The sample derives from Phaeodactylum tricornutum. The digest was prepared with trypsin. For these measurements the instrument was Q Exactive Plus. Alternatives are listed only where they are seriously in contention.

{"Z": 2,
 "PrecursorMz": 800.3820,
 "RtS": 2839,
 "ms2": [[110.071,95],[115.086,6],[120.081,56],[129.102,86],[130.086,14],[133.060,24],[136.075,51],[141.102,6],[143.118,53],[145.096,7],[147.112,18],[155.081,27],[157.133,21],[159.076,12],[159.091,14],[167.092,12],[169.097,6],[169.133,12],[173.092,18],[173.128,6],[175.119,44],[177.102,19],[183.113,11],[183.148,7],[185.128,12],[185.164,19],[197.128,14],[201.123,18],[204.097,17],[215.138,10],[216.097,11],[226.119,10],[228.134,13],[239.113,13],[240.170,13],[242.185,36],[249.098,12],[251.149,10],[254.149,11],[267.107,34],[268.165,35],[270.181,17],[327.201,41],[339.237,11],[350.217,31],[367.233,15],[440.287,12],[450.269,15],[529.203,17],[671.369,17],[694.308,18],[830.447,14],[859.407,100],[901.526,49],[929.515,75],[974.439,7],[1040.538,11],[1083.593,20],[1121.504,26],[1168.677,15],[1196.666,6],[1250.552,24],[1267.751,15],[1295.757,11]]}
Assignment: VIHEFDPYFNYR
Match confidence: 0.99
Modifications: none; Elemental formula: C77H102N18O20; Calculated mass: 1598.7518 Da; Precursor mass error: -1.5 ppm; Backbone bonds with an ion: 6 of 11; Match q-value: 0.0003; From protein: dolichyl-diphosphooligosaccharide--protein glycotransferase (PHATRDRAFT_55197, B7GE38); Protein positions: 89-100; Protein's organism: Phaeodactylum tricornutum; Precursor neutral mass: 1598.749 Da; Residues the ladder does not order: V1-I2, P7-Y11
Annotated peaks: y6 = 859.407, H immonium = 110.071, F immonium = 120.081, Y immonium = 136.075, y1 = 175.119, b3 = 350.217, y8 = 1121.504, y9 = 1250.552, a2 = 185.164, y10++ = 694.308, int(HEFD) = 529.203, y7 = 974.439